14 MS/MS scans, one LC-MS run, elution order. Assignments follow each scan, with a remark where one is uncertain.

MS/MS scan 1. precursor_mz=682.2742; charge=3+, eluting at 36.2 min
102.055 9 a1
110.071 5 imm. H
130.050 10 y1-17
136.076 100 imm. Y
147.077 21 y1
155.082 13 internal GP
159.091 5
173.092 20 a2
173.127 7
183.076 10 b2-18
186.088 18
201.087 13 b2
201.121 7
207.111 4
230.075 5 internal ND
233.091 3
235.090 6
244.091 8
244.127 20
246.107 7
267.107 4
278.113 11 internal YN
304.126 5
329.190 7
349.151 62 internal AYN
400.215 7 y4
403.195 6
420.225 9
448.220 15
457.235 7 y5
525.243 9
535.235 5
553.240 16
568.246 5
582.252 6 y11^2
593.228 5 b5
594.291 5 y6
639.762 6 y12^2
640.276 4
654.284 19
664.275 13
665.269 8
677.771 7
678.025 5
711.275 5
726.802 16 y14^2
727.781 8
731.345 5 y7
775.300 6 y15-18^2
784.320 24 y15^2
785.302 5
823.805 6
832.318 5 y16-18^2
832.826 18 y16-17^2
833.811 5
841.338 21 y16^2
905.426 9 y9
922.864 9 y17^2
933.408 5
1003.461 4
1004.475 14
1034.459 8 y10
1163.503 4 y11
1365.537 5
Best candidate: EAYNDSSDEESSHHGPGVQ
Estimated probability: 99%
Monoisotopic mass: 2043.8042 Da
Error: -1.7 ppm
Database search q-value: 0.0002
Source protein: DnaJ homolog subfamily A member 2 (DNAJA2, Q5ZIZ7)
Location: 389-407
Measured neutral mass: 2043.801 Da
Cleavage: one end was not made by the enzyme

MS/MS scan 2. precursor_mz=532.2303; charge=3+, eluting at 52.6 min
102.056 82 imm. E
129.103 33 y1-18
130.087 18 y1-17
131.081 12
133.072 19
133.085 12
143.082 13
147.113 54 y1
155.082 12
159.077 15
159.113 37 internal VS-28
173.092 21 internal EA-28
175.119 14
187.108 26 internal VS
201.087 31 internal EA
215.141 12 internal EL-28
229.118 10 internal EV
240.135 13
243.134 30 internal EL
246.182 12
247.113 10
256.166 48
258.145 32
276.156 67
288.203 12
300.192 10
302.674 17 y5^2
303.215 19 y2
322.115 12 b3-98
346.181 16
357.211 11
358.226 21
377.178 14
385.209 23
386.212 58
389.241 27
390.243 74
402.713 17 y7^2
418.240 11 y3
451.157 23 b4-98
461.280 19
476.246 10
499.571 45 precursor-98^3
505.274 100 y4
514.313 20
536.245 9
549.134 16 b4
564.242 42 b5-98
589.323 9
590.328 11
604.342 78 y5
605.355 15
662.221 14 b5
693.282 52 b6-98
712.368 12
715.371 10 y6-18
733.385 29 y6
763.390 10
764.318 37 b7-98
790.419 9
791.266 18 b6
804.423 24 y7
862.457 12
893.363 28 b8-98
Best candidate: S[Phospho]HDELEAEVSDRK
Estimated probability: 99%
Monoisotopic mass: 1593.6672 Da
Error: +1.2 ppm
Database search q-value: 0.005
Source protein: BMS1, ribosome biosis factor (BMS1, A0A8V0YGR9)
Location: 624-636
Measured neutral mass: 1593.669 Da

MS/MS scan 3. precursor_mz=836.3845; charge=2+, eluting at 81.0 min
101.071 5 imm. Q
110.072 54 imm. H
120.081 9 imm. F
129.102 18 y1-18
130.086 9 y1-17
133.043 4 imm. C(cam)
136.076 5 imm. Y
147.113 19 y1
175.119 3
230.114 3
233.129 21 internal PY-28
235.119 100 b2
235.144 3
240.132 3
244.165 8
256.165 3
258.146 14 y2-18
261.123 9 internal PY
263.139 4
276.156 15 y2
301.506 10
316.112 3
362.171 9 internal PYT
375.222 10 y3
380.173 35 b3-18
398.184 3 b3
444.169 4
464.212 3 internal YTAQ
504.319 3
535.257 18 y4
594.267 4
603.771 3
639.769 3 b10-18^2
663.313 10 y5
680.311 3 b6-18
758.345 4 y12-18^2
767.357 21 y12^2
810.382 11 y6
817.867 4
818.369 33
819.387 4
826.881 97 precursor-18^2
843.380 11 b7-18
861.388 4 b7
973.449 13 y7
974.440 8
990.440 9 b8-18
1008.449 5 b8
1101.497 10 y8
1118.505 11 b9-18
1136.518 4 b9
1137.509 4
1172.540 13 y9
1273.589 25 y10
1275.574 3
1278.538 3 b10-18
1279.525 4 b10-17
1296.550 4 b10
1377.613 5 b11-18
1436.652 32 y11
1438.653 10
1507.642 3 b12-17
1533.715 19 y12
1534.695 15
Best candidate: HPYTAQYFQC[Carbamidomethyl]VEK at M+1
Estimated probability: 99%
Monoisotopic mass: 1669.7559 Da
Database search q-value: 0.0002
Measured neutral mass: 1670.754 Da (M+1 peak)

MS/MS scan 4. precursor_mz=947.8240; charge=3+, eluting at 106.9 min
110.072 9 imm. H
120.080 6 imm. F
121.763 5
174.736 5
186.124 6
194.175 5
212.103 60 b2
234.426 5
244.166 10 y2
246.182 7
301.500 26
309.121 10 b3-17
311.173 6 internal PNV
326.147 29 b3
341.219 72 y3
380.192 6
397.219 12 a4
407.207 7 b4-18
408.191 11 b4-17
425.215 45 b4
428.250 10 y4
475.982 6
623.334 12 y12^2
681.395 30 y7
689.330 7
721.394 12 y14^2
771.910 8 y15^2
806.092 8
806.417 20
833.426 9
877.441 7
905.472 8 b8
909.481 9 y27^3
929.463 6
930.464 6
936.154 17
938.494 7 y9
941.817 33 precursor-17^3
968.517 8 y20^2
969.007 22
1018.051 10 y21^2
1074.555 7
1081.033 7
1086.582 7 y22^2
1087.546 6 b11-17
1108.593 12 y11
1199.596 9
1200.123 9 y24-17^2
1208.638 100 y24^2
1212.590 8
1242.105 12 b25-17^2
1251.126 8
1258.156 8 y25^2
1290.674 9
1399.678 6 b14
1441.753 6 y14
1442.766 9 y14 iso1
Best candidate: NPNVPFHVGAAGHTPVHGIQEPGVSPPK at M+1
Estimated probability: 99%
Monoisotopic mass: 2839.4518 Da
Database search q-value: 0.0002
Source protein: non-specific serine/threonine protein kinase (NEK1, A0A8V0Y074)
Location: 681-708
Measured neutral mass: 2840.450 Da (M+1 peak)

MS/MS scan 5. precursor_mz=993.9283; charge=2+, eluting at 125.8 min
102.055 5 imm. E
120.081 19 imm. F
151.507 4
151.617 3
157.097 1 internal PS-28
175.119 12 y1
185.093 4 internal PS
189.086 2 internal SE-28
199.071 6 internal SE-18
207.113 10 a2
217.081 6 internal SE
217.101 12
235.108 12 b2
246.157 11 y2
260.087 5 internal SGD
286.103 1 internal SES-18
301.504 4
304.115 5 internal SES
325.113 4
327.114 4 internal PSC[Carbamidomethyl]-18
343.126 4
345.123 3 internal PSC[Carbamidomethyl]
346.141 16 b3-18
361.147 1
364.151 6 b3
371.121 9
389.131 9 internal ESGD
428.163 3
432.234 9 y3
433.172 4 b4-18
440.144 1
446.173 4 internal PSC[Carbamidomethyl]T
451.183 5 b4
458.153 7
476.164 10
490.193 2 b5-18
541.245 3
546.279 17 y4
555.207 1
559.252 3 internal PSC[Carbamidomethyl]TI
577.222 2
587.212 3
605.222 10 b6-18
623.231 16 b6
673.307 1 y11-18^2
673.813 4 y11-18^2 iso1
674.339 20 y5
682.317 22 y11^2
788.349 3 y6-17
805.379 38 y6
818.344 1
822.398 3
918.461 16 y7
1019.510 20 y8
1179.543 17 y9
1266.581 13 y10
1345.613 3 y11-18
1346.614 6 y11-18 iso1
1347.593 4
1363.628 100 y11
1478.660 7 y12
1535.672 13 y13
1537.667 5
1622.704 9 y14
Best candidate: FSESGDPSC[Carbamidomethyl]TIMQNWAR at M+1
Estimated probability: 99%
Monoisotopic mass: 1984.8407 Da
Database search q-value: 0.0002
Source protein: Spliceosome associated factor 3, U4/U6 recycling protein (SART3, A0A8V0ZQW6)
Location: 437-453
Measured neutral mass: 1985.842 Da (M+1 peak)

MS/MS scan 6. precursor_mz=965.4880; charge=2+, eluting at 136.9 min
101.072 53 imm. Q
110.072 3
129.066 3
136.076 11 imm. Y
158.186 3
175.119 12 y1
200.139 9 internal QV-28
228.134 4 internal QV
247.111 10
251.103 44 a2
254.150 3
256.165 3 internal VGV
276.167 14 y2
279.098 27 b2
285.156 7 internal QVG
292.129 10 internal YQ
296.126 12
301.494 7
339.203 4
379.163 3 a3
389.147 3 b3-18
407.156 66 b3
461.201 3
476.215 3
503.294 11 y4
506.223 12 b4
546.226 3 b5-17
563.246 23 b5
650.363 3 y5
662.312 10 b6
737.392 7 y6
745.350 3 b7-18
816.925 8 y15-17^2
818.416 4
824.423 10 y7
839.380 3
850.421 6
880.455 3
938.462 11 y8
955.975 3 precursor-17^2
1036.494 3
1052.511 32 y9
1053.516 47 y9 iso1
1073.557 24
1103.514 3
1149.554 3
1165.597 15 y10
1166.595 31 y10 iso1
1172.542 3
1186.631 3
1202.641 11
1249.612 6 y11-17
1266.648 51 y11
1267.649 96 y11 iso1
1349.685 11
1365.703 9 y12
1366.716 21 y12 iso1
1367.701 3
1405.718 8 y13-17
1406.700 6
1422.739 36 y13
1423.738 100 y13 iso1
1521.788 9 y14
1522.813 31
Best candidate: DYQVGVTINNSSFNITR at M+2
Estimated probability: 90%
Monoisotopic mass: 1926.9436 Da
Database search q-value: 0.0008
Source protein: Vacuolar protein sorting 13 homolog A (VPS13A, A0A8V0YYF0)
Location: 2324-2340
Measured neutral mass: 1928.961 Da (M+2 peak)

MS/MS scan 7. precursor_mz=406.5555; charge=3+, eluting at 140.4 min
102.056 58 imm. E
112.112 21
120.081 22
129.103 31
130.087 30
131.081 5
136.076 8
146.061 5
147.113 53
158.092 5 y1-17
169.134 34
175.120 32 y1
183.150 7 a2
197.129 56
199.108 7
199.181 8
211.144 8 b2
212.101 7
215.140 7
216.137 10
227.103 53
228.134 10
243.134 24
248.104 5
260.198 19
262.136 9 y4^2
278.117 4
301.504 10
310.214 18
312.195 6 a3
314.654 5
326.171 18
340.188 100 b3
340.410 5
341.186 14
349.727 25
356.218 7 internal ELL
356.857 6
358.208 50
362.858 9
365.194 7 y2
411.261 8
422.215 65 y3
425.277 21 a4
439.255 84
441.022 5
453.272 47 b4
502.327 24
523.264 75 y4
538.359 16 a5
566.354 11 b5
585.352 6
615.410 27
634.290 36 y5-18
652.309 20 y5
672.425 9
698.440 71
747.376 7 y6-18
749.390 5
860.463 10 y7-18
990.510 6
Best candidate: LPELLETGW[Trp->Kynurenin]R
Estimated probability: 90%
Monoisotopic mass: 1216.6452 Da
Error: -0.4 ppm
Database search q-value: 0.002
Source protein: Immunoglobulin binding protein 1 (IGBP1, A0A8V0Z1T4)
Location: 33-42
Measured neutral mass: 1216.645 Da

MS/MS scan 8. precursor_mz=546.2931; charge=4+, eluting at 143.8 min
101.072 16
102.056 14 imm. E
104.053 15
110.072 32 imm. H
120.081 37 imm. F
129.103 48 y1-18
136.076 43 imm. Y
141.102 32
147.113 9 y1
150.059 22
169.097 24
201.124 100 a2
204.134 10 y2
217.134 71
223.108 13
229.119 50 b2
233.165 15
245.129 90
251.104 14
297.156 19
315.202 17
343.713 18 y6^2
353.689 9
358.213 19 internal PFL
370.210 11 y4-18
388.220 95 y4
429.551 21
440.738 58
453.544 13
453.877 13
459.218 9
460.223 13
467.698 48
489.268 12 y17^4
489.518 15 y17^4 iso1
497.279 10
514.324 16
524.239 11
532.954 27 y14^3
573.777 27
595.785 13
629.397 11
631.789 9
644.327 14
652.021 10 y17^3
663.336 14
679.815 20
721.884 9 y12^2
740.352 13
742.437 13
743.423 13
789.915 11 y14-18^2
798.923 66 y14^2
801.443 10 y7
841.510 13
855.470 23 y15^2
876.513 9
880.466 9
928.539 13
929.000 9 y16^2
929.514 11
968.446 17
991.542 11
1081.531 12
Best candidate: VEPFLPGHYEVLDLK[Carbamidomethyl]PSGK
Estimated probability: 30%
Alternative assignments: VEPFLPGH[Carbamidomethyl]YEVLDLKPSGK (prob. 25%); VEPFLPGHYEVLD[Carbamidomethyl]LKPSGK (prob. 15%); VEPFLPGHYE[Carbamidomethyl]VLDLKPSGK (prob. 5%); another sequence or form (prob. 25%)
Measured neutral mass: 2181.143 Da

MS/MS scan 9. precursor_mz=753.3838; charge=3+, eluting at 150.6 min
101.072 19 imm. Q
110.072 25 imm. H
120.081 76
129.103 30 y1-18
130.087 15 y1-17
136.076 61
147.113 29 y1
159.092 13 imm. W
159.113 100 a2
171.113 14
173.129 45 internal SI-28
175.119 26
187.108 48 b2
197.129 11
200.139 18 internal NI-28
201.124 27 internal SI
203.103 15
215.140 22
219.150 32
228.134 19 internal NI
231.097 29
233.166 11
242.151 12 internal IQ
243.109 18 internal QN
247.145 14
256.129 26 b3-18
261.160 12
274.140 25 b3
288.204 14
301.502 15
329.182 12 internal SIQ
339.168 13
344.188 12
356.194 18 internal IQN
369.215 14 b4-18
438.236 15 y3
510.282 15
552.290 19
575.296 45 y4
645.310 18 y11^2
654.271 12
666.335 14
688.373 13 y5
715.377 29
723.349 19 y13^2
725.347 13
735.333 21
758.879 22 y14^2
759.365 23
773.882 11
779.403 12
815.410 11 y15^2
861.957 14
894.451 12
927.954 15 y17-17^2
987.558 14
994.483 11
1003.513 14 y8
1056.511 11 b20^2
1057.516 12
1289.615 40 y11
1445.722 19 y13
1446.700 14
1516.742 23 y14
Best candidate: SVSIQNIAGVGNDDSLIHTW[Trp->Kynurenin]K
Estimated probability: 90%
Monoisotopic mass: 2257.1339 Da
Error: -1.9 ppm
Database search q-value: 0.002
Source protein: A-kinase anchoring protein 13 (AKAP13, A0A8V0ZBV8)
Location: 1775-1795
Measured neutral mass: 2257.130 Da

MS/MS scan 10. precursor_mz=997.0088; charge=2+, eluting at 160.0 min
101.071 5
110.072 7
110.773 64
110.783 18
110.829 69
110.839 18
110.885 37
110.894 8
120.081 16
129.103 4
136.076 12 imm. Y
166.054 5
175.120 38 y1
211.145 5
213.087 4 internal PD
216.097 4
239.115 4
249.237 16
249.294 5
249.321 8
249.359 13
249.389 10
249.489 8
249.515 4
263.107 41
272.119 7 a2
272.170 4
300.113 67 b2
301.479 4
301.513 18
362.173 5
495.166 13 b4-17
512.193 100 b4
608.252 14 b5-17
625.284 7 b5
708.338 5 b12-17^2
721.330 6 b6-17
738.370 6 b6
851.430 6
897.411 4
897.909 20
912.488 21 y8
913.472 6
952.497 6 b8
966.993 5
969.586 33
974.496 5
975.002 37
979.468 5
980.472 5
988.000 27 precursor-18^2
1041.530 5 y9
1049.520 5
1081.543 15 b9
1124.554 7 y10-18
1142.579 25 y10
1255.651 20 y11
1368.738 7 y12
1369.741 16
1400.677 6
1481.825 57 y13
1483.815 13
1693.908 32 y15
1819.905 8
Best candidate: C[Pyro-carbamidomethyl]RPDLLITESTYATTIR
Estimated probability: 75%
Alternative assignments: another sequence or form (prob. 25%)
Measured neutral mass: 1992.003 Da

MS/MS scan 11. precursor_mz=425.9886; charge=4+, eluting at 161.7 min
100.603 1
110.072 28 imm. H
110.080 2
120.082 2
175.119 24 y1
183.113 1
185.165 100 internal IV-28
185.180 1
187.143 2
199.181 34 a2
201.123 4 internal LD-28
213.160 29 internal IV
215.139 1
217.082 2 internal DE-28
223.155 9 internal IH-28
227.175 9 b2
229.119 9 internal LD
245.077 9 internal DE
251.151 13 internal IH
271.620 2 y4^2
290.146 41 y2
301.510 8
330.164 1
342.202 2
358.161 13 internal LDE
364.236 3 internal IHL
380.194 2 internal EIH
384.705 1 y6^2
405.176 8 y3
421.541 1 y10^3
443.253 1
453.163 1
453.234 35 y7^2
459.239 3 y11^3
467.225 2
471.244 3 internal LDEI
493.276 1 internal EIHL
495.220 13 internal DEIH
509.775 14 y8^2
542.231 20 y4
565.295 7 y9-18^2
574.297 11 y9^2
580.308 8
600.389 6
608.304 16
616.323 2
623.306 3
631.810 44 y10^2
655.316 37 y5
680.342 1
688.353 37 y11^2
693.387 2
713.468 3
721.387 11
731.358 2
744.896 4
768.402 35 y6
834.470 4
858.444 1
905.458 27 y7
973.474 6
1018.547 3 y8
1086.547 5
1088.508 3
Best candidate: LIVLDEIHLLHDDR
Estimated probability: 55%
Alternative assignments: LVILDEIHLLHDDR (prob. 35%)
Measured neutral mass: 1699.925 Da

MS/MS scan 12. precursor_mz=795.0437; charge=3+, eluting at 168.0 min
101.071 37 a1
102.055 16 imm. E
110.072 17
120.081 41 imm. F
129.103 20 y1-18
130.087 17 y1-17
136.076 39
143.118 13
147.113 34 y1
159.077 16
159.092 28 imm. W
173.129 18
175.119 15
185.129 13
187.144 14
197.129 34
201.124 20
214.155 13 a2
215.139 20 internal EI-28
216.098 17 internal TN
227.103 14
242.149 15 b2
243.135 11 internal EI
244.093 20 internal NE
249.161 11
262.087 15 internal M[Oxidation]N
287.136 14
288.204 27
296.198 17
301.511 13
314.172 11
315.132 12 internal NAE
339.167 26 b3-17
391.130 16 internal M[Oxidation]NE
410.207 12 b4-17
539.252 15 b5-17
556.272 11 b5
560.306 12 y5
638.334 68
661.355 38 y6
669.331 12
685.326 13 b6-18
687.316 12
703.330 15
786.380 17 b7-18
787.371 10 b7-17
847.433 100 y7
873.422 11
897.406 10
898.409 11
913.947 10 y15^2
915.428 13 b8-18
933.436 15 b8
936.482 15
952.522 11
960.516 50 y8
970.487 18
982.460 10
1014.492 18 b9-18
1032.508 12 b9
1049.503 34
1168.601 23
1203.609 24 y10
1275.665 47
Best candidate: QLNAEFTEVM[Oxidation]NEIWTNEAVK at M+1
Estimated probability: 80%
Alternative assignments: QLNAEFTEVM[Oxidation]N[Deamidated]EIWTNEAVK (prob. 5%)
Measured neutral mass: 2382.109 Da (M+1 peak)

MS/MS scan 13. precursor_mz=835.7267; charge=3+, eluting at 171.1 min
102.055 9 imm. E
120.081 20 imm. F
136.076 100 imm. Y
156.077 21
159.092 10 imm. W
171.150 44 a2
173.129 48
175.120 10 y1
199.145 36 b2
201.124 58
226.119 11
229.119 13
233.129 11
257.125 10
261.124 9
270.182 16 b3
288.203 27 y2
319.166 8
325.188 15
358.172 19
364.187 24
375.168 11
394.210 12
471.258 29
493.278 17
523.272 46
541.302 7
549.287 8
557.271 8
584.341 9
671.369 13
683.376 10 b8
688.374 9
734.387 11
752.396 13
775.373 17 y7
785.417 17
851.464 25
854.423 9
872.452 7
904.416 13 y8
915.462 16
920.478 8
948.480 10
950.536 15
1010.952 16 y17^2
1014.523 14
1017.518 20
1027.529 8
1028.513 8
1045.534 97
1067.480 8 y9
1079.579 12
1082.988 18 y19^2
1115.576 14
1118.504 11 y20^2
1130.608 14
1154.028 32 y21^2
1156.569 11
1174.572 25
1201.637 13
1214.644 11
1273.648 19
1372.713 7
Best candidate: VVAAGSPTDWALFTYEGNSNDLR + a sodium ion in place of a proton (+21.982 Da) (site open)
Estimated probability: 40%
Alternative assignments: another sequence or form (prob. 60%)
Measured neutral mass: 2504.158 Da

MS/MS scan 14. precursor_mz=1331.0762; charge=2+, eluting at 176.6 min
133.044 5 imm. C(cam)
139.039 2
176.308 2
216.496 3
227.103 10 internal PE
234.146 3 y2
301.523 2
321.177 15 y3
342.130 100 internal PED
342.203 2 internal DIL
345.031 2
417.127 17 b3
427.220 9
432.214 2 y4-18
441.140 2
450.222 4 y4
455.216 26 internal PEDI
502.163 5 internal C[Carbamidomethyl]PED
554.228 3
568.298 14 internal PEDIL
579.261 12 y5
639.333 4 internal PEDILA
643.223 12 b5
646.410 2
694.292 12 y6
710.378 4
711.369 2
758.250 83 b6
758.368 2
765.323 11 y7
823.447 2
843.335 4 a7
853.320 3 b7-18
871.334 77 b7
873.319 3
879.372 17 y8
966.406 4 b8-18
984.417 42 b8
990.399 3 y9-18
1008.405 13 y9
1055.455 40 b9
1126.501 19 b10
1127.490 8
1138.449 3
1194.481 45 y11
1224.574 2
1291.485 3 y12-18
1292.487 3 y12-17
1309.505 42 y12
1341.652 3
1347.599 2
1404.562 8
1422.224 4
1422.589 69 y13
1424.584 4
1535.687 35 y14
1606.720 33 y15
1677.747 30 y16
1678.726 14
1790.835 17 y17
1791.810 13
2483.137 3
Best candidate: C[Pyro-carbamidomethyl]IC[Carbamidomethyl]PEDILAAILDGEENADEESSK
Estimated probability: 75%
Alternative assignments: another sequence or form (prob. 25%)
Measured neutral mass: 2660.138 Da

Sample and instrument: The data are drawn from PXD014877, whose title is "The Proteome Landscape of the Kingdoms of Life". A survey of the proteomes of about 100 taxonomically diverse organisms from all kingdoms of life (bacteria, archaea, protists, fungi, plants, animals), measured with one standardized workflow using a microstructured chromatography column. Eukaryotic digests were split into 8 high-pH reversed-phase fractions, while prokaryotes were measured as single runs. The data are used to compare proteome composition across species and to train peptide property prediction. Sample details: organism: Gallus gallus; fraction: high-pH fraction 7. The peptides result from digestion with trypsin. Instrument = Q Exactive; fragmentation = HCD.